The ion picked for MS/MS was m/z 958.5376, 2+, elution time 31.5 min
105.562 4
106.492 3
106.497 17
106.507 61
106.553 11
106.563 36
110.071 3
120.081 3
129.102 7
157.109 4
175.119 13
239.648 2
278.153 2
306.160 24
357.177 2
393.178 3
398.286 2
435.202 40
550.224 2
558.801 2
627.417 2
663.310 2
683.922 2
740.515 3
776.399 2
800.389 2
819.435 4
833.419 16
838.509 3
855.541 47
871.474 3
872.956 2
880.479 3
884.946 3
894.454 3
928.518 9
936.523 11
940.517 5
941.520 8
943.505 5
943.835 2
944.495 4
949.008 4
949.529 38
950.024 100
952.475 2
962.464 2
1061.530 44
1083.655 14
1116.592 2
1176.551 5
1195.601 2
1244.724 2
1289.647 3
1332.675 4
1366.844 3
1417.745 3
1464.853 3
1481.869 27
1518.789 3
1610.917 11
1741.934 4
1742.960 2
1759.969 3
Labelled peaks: 175.119: y1+ | 306.160: y2+ | 435.202: y3+ | 550.224: y4+ | 663.310: y5+ | 776.399: y6+ | 833.419: y7+ | 962.464: y8+ | 1061.530: y9+ | 1176.551: y10+ | 1289.647: y11+ | 1417.745: y12+ | 1518.789: y13+ | 1759.969: y15+ | 880.479: y15++ | 398.286: b3+ | 740.515: b6+ | 855.541: b7+ | 1083.655: b9+ | 1366.844: b12+ | 683.922: b12++ | 1481.869: b13+ | 1610.917: b14+ | 1741.934: b15+ | 871.474: b15++ | 157.109: y1-H2O+ | 1742.960: y15-NH3+ | 838.509: b7-NH3+ | 1464.853: b13-NH3+ | 949.529: prec-H2O++ | 950.024: prec-NH3++
Leading candidate: RLKTKLDVEGILDEMR
Probability correct: 99%
Mods: none | Molecular formula: C82H146N24O26S | Mass error: +2.4 ppm | Matched intensity: 65% | From protein: Small ribosomal subunit protein bS21 (rpsU, B2UNE2) | Species: Akkermansia muciniphila | Precursor neutral mass: 1915.061 Da

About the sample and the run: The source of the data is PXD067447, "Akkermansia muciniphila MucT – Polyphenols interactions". The origin of the sample is Akkermansia muciniphila ATCC BAA-835. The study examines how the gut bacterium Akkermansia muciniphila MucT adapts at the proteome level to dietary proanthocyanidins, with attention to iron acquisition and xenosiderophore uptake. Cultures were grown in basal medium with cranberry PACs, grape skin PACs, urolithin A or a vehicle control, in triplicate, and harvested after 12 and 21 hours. Experimental condition: strain: MucT (ATCC BAA-835); material: cells; medium: basal medium; treatment: vehicle control; time: 21 h. Digestion of the proteins employed trypsin. The spectra come from Orbitrap Exploris 480, and fragmentation was by HCD.